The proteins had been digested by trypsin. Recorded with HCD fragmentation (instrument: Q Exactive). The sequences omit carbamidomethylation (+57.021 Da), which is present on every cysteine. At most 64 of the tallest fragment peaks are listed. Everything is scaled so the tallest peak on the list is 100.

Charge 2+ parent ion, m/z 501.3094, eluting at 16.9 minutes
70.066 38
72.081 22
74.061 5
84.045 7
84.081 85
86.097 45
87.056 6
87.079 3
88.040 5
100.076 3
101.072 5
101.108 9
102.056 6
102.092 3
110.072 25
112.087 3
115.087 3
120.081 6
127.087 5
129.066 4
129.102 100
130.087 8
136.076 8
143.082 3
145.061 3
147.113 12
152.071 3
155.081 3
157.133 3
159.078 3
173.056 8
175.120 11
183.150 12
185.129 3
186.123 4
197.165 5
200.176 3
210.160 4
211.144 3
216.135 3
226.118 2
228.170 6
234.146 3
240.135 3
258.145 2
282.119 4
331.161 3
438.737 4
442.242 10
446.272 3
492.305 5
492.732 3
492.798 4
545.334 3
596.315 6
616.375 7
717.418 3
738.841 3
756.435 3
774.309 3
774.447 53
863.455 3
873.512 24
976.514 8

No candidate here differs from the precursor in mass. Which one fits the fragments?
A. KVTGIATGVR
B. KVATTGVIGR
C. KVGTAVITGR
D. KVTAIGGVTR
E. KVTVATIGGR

Best fit: C

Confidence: secure, 99%
Assigned peaks:
imm V 72.081
imm T 74.061
imm K-NH3 84.081
imm L/I 86.097
a1 101.108
imm R-NH3 112.087
y1 175.120
a2 200.176
b2-H2O 210.160
b2-NH3 211.144
b2 228.170
internal-VGT-H2O 240.135
internal-VGT 258.145
y4 446.272
prec-H2O++ 492.305
prec-NH3++ 492.798
y5 545.334
y6 616.375
y7 717.418
y8-H2O 756.435
y8 774.447
y9 873.512